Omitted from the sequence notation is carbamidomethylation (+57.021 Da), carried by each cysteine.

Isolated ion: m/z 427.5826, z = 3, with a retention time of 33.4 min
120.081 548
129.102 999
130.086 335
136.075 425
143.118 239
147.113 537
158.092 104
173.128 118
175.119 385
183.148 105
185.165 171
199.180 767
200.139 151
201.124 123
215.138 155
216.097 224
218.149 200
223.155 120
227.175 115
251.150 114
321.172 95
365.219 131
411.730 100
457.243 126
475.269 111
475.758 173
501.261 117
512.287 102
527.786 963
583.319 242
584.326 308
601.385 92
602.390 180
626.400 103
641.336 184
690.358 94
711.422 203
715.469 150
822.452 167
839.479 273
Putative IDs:
- LISQQKAFFAK, 0.99
Modified residues: none
Chemical formula: C61H97N15O15
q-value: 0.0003
Neutral mass: 1279.726 Da
Interpreted peaks: 120.081: imm. F; 129.102: y_1-H2O; 130.086: y_1-NH3; 147.113: y_1; 199.180: a_2; 200.139: y_2-H2O; 201.124: y_2-NH3; 216.097: internal SQ; 218.149: y_2; 227.175: b_2; 365.219: y_3; 411.730: y_7-NH3(2+); 457.243: internal ISQQ; 475.269: internal QKAF; 475.758: y_8-NH3(2+); 512.287: y_4; 527.786: y_9(2+); 583.319: y_5; 584.326: y_10(2+); 711.422: y_6; 822.452: y_7-NH3; 839.479: y_7

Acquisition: Sampled organism(s): Homo sapiens. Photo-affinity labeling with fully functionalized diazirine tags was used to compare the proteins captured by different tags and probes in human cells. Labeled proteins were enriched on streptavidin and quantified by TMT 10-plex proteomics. Digested with trypsin. Instrument: Orbitrap Fusion Lumos; fragmentation: HCD.